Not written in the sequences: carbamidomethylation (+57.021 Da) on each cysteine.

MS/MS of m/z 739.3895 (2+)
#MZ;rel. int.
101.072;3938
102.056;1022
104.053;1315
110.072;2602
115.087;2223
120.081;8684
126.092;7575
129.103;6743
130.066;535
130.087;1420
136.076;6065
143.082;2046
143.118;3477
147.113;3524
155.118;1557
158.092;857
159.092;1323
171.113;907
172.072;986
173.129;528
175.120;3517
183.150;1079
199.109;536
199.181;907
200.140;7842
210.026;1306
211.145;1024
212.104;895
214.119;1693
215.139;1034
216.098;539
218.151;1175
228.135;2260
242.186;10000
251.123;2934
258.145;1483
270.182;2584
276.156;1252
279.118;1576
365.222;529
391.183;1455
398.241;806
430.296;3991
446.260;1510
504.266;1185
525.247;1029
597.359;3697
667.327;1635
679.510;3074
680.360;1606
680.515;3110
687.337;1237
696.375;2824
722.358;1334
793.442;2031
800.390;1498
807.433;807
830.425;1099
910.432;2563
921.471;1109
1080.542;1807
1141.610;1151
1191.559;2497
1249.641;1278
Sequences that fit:
#1 (+42.01)-KVQGIGWYLDEK (confidence 60%)
#2 K(+42.01)VQGIGWYLDEK (confidence 35%)
Same sequence; the site is what is uncertain.
From protein: Formimidoyltransferase-cyclodeaminase (FTCD, O95954)
Residues: 218-229
Protein's organism: Homo sapiens
Neutral mass: 1476.764 Da
What each peak is, assuming the first: a2 at 242.186, y1-H2O at 129.103, immonium Y at 136.076, immonium Q at 101.072, y1 at 147.113, a1 at 143.118, b2 at 270.182, y7 at 910.432, internal GIG at 228.135, b7-H2O at 793.442, y9 at 1080.542, y5 at 667.327, y2-H2O at 258.145, y3 at 391.183, y1-NH3 at 130.087, immonium W at 159.092, y2 at 276.156, y4 at 504.266, immonium E at 102.056, b1 at 171.113, b3 at 398.241

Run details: Organism of origin: Homo sapiens. The sample: material: liver tissue; method: LC-MS/MS, Q Exactive HF. Protease for the digest: trypsin. Fragmentation by HCD.